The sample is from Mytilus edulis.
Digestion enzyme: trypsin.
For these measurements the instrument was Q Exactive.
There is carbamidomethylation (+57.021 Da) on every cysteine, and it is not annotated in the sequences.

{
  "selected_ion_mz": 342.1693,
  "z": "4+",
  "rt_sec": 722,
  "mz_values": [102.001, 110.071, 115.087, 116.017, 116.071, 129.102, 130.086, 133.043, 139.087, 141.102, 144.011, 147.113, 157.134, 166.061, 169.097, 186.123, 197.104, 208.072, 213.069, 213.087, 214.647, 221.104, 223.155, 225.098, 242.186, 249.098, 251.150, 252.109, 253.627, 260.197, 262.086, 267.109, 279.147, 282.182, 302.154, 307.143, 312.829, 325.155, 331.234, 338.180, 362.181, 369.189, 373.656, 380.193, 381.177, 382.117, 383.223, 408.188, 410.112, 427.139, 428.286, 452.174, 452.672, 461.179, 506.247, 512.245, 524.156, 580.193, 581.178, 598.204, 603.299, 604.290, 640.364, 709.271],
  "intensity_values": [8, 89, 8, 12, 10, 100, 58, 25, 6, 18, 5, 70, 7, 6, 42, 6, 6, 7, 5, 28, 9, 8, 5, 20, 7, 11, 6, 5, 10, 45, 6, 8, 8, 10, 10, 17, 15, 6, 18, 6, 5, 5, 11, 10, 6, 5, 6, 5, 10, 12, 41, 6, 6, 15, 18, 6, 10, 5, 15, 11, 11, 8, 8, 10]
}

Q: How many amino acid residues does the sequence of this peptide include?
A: 12 residues in total.

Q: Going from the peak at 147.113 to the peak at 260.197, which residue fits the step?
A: The two peaks differ by 113.084; this matches leucine or isoleucine (L/I), residue mass 113.084.

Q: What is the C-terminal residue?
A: Lysine, K.

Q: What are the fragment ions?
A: 147.113 y1 +K, 260.197 y2 +L, 331.234 y3 +A, 428.286 y4 +P, 214.647 y4²⁺, 640.364 y6 +PD, 427.139 b3 +CEH, 598.204 b5 +NG, 129.102 y1-H2O, 130.086 y1-NH3, 242.186 y2-H2O, 524.156 b4-NH3, 580.193 b5-H2O, 581.178 b5-NH3, 709.271 b6-NH3, 461.179 b8-NH3²⁺, 133.043 a1, 262.086 a2, 141.102 PA-CO internal, 169.097 PA internal, 186.123 GK internal, 213.087 PD internal, 249.098 EH-H2O internal, 252.109 HN internal, 267.109 EH internal, 282.182 PAL internal, 381.177 PDPA internal, 110.071 imm. H

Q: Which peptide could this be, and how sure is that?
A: CEHNGKPDPALK
Confidence: confident, 99%
Not ruled out: none found

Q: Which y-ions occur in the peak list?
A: y1, y2, y3, y4 and y6.

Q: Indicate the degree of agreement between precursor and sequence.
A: Error -1.9 ppm vs. calculated m/z 342.1699.

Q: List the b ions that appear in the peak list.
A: b3 and b5.

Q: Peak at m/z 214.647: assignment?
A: The identity of the m/z 214.647 peak is y4²⁺: the last 4 residues (PALK), charge 2+.